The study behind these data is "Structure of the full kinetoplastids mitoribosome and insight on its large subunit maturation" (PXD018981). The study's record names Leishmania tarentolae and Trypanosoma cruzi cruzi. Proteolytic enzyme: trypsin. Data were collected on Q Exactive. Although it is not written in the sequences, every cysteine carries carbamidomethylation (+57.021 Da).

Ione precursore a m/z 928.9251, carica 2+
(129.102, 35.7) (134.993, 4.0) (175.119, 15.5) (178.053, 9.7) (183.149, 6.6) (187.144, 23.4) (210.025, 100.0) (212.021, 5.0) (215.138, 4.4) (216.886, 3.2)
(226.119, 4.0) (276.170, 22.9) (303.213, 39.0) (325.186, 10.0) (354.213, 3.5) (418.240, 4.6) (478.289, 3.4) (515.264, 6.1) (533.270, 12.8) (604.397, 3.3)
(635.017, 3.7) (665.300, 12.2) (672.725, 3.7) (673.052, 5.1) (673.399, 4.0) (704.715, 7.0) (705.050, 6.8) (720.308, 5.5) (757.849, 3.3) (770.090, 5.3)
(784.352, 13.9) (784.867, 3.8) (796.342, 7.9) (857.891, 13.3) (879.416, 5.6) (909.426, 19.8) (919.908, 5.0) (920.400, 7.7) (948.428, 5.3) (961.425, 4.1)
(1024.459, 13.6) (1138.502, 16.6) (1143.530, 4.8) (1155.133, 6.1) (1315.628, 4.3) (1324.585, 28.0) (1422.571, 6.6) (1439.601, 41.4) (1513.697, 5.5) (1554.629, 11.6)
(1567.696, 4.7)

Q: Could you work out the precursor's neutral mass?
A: Result 1855.836 Da; calc: (m/z − 1.00728) × 2.

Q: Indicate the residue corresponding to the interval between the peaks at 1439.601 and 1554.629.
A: The residue matching the gap of 115.028 is aspartate (D), residue mass 115.027.

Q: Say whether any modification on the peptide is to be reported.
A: No, there is none to report.

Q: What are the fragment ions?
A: y1 (175.12) | internal FK (276.17) | y2 (303.21) | b4 (418.24) | b5-H2O (515.26) | b5 (533.27) | y5 (665.30) | b12++ (720.31) | y12++ (784.35) | y6 (796.34) | y13++ (857.89) | y7 (909.43) | precursor-H2O++ (919.91) | precursor-NH3++ (920.40) | b8 (948.43) | y8 (1024.46) | y9 (1138.50) | y10 (1324.59) | b12-NH3 (1422.57) | b12 (1439.60) | b13 (1554.63) | y12 (1567.70)

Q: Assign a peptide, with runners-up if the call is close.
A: AAFKDWNDLMSCDKR [near certain, 99%]

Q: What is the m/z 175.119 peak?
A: m/z 175.119, ion y1, the last residue (R), charge 1+.

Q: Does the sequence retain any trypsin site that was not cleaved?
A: Missed cleavage count: 2; located after K4 and K14.

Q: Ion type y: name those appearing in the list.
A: y1, y2, y5, y6, y7, y8, y9, y10, y12 and y13.